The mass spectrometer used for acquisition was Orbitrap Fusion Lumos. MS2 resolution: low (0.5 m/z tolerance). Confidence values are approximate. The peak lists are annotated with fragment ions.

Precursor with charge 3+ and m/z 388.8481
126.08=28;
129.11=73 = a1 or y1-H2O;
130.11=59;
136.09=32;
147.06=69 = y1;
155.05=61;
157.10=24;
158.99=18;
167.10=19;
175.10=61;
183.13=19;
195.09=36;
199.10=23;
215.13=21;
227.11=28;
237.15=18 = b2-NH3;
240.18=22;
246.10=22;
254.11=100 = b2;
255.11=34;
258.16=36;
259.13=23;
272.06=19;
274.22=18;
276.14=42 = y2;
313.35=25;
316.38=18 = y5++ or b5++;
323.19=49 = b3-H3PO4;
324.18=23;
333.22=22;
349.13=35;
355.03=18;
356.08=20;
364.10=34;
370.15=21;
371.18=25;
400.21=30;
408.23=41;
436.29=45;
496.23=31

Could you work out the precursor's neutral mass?
That works out to 1163.522 Da: (m/z − 1.00728) × 3.

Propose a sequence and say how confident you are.
1. RPS(+79.97)LPEEEK, confident, 99%

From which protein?
Adhesion G protein-coupled receptor B1 (Adgrb1, Q3UHD1), residues 1255 to 1263.

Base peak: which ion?
m/z 254.11: b2, the first 2 residues (RP), charge 1+.

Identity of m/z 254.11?
The m/z 254.11 peak is b2, meaning the first 2 residues (RP), charge 1+.

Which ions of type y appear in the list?
y1 and y2.